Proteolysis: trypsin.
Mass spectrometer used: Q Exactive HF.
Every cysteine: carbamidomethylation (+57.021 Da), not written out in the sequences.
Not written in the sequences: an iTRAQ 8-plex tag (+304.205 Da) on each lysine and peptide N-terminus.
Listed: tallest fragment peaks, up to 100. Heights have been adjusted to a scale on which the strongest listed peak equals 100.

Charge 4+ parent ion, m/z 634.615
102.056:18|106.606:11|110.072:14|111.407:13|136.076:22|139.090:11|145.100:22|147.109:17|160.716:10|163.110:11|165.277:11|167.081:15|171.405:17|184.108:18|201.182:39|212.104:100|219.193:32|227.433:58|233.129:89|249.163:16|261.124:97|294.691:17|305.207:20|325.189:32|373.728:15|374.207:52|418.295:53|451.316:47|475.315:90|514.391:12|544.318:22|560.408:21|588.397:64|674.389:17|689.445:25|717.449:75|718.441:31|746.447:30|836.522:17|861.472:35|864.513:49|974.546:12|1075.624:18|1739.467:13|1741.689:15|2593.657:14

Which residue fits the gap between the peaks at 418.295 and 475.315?
The gap equals 57.020 and corresponds to glycine (G), which has a residue mass of 57.021.

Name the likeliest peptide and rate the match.
LGLEFPNLPYLIDGTHK 99%

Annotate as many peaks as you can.
102.056 -> imm. E, 110.072 -> imm. H, 136.076 -> imm. Y, 184.108 -> PN-CO internal, 212.104 -> PN internal, 233.129 -> PY-CO internal, 261.124 -> PY internal, 294.691 -> y(2)²⁺, 325.189 -> PNL internal, 373.728 -> y(4)²⁺, 374.207 -> LPY internal, 418.295 -> b(1), 451.316 -> y(1), 475.315 -> b(2), 544.318 -> y(7)²⁺, 560.408 -> a(3), 588.397 -> b(3), 674.389 -> y(9)²⁺, 689.445 -> a(4), 717.449 -> b(4), 746.447 -> y(4), 836.522 -> a(5), 861.472 -> y(5), 864.513 -> b(5), 974.546 -> y(6), 1075.624 -> b(7)

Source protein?
glutathione transferase (LOC102189813, A0A452FUE4), residues 66 to 82.

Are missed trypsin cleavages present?
No, none.